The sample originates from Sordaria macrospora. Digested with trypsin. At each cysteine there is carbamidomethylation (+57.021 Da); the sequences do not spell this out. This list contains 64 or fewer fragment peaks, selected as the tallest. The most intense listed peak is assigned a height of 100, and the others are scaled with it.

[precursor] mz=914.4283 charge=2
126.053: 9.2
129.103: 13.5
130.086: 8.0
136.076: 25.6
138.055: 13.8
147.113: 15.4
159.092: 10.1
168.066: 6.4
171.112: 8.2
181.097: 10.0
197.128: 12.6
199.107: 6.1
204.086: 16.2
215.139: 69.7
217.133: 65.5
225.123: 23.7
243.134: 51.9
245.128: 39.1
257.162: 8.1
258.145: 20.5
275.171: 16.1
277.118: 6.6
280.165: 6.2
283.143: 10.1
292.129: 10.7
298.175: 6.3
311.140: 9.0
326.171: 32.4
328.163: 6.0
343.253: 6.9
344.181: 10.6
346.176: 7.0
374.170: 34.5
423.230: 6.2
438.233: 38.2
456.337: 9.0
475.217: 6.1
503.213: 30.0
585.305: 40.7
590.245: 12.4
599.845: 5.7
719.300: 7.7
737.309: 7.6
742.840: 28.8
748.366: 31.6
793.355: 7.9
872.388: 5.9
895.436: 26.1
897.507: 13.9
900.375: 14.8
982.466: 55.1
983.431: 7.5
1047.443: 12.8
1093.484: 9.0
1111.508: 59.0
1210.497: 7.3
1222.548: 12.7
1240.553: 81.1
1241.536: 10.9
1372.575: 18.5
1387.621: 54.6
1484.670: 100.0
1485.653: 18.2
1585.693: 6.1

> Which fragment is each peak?
129.103 = y1-H2O; 130.086 = y1-NH3; 136.076 = immonium Y; 147.113 = y1; 171.112 = int(TP-CO); 181.097 = int(TP-H2O); 199.107 = int(TP); 215.139 = a2; 217.133 = int(PF-CO); 225.123 = b2-H2O; 243.134 = b2; 245.128 = int(PF); 257.162 = y2-H2O; 258.145 = y2-NH3; 275.171 = y2; 277.118 = int(FE); 283.143 = int(FY-CO); 292.129 = int(YQ); 311.140 = int(FY); 326.171 = b3-H2O; 328.163 = int(TPF-H2O); 344.181 = b3; 346.176 = int(TPF); 374.170 = int(PFE); 438.233 = y3; 475.217 = int(TPFE); 503.213 = int(PFEE); 585.305 = y4; 590.245 = int(PFEES); 737.309 = int(PFEESF); 742.840 = y11++; 748.366 = y5; 793.355 = y12++; 895.436 = y6; 982.466 = y7; 1111.508 = y8; 1222.548 = y9-H2O; 1240.553 = y9; 1387.621 = y10; 1484.670 = y11

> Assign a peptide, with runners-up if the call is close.
ELTPFEESFYFYQK (99%)

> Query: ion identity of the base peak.
For m/z 1484.670, the assignment is y11: the last 11 residues (PFEESFYFYQK), charge 1+.

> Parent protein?
Large ribosomal subunit protein mL46 (SMACR_01994, A0A8S8ZJT4), residues 107 to 120.

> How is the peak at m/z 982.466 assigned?
m/z 982.466: y7, the last 7 residues (SFYFYQK), charge 1+.